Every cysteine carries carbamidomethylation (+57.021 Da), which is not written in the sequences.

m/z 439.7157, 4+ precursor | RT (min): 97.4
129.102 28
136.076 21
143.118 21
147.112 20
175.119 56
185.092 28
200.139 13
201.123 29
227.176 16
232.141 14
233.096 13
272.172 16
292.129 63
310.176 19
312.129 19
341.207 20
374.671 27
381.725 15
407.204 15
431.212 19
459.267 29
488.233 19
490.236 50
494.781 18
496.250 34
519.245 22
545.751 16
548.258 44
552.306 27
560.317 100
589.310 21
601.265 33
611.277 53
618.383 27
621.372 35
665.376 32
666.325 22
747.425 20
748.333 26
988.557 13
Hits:
1. LSSHLQN[+0.9840]NIHDFSSR (prob. 80%)
2. LSSHLQNN[+0.9840]IHDFSSR (prob. 10%)
The fragments leave the site open.
Assignments for the first candidate: 175.119 [y1]; 201.123 [b2]; 312.129 [internal SSH]; 374.671 [y6++]; 407.204 [b4-H2O]; 431.212 [y7++]; 488.233 [y8++]; 490.236 [y12+++]; 496.250 [y4]; 519.245 [y13+++]; 545.751 [y9++]; 548.258 [y14+++]; 601.265 [y10-NH3++]; 611.277 [y5]; 666.325 [y11++]; 748.333 [y6]

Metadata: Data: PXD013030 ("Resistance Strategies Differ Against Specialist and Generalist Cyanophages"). Recorded for this sample: organism: Synechococcus; treatment: uninfected. Protease: trypsin. The spectra come from Q Exactive, and fragmentation was by HCD.